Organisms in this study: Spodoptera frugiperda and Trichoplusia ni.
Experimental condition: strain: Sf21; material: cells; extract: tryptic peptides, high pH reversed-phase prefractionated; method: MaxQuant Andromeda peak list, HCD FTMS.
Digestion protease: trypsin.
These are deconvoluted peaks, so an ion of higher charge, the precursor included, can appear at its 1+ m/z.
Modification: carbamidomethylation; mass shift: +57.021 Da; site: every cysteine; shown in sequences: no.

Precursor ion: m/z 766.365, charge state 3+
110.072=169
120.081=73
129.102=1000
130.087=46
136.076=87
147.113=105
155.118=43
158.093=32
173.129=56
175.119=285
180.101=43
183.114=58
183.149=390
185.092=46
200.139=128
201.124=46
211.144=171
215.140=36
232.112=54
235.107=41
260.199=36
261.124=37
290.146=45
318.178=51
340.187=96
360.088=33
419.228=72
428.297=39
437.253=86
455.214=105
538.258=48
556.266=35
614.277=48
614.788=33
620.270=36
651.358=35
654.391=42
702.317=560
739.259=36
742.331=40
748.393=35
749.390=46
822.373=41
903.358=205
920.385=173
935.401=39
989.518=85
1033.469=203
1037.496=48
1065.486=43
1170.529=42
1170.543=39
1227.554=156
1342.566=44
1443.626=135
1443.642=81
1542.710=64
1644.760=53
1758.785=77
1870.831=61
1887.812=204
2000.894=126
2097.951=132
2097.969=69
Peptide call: AKPLEDTVTDGHLW[+31.9898]PSNNDR
How sure: 90%
Intensity explained: 56% | Bond coverage: 13 of 19
What each peak is:
110.07	imm(H)
158.09	y1-NH3
173.13	TV-CO internal
175.12	y1
183.11	b2-NH3
183.15	PL-CO internal
185.09	PS internal
200.14	b2
201.12	TV internal
211.14	PL internal
290.15	y2
340.19	PLE internal
455.21	PLED internal
614.28	y10^2+
702.32	y6
822.37	y14^2+
903.36	y7-NH3
920.39	y7
935.40	y16-H2O^2+
1033.47	y8
1170.53	y9
1227.55	y10
1342.57	y11
1443.63	y12
1887.81	y16
2000.89	y17
2097.95	y18